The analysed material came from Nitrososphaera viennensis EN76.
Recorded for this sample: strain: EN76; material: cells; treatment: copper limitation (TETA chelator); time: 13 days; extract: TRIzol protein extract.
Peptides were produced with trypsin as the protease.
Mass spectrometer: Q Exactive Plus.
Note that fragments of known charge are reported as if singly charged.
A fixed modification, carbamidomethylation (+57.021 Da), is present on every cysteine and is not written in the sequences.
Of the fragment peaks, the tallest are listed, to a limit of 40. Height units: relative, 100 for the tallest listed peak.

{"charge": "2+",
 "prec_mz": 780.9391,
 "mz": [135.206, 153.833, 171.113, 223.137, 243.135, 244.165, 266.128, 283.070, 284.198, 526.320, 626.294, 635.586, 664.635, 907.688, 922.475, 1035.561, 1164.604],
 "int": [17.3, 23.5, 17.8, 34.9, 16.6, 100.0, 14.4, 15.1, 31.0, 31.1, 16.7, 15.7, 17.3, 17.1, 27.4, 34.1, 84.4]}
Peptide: LGILEIVDYIGMPK
Reliability: 0.90
Close rivals: none found
PTMs: none; Molecular formula: C73H121N15O20S; Explained intensity: 67%; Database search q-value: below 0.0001; Species: Nitrososphaera viennensis; Precursor neutral mass: 1559.864 Da; Residues whose order the peaks leave open: L1-G2, V7-M12, P13-K14
Labelled peaks:
m/z 244.17: y2
m/z 922.48: y8
m/z 1035.56: y9
m/z 1164.60: y10
m/z 171.11: b2
m/z 284.20: b3
m/z 526.32: b5
m/z 243.14: internal-LE